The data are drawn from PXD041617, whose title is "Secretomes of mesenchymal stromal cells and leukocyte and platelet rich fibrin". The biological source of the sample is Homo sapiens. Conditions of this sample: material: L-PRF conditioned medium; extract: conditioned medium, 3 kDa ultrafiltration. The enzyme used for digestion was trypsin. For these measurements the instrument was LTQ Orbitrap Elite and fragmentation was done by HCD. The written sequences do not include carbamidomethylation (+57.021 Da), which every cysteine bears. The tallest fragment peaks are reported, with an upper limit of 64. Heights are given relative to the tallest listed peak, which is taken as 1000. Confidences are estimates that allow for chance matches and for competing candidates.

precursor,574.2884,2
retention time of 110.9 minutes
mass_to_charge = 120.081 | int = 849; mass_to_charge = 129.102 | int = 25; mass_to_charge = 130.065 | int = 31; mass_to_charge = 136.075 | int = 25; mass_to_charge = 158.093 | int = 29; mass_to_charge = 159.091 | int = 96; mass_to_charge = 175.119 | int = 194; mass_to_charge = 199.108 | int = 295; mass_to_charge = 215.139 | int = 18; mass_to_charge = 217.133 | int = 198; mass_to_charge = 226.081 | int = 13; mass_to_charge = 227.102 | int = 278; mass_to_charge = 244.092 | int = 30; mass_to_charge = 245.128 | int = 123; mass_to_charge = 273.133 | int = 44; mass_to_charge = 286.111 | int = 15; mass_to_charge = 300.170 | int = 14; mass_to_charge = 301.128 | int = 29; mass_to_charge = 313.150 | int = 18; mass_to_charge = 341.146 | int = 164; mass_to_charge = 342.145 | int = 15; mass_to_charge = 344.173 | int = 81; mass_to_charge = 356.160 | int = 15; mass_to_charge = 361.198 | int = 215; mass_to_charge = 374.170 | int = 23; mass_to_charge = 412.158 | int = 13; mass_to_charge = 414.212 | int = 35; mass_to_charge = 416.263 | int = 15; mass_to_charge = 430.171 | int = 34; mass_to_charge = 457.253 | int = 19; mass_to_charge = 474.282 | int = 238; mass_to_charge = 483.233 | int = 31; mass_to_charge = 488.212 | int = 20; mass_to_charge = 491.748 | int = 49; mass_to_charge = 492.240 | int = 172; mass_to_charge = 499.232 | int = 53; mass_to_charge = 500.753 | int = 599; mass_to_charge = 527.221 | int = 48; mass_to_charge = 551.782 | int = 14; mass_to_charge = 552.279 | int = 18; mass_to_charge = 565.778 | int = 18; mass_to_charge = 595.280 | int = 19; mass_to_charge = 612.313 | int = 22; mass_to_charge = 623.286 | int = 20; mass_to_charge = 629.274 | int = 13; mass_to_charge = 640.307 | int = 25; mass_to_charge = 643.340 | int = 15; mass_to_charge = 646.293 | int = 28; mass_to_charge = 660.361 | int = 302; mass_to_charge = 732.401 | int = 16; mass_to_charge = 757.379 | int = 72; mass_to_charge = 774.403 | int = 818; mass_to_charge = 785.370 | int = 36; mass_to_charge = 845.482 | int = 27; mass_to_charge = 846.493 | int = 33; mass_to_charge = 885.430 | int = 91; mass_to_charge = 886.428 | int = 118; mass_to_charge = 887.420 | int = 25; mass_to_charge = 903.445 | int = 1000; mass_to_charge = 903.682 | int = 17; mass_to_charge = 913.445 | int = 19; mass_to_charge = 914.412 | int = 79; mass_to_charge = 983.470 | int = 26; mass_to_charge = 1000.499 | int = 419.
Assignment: FPENWLWR
Confidence: confident, 99%
Modifications: none
Molecular formula: C57H74N14O12
Calculated mass: 1146.5611 Da
Bond coverage: 7 of 7
Termini: one end was not made by the enzyme
Interpreted peaks: 120.081 -> imm F, 158.093 -> y1-NH3, 159.091 -> imm W, 175.119 -> y1, 199.108 -> internal PE-CO, 217.133 -> a2, 226.081 -> internal EN-H2O, 227.102 -> internal PE, 244.092 -> internal EN, 245.128 -> b2, 273.133 -> internal NW-CO, 300.170 -> internal WL, 301.128 -> internal NW, 341.146 -> internal PEN, 344.173 -> y2-NH3, 356.160 -> b3-H2O, 361.198 -> y2, 374.170 -> b3, 412.158 -> internal ENW-H2O, 414.212 -> internal NWL, 430.171 -> internal ENW, 457.253 -> y3-NH3, 474.282 -> y3, 488.212 -> b4, 491.748 -> y7-H2O^2+, 492.240 -> y7-NH3^2+, 500.753 -> y7^2+, 527.221 -> internal PENW, 565.778 -> prec-NH3^2+, 640.307 -> internal PENWL, 643.340 -> y4-NH3, 660.361 -> y4, 757.379 -> y5-NH3, 774.403 -> y5, 885.430 -> y6-H2O, 903.445 -> y6, 983.470 -> y7-NH3, 1000.499 -> y7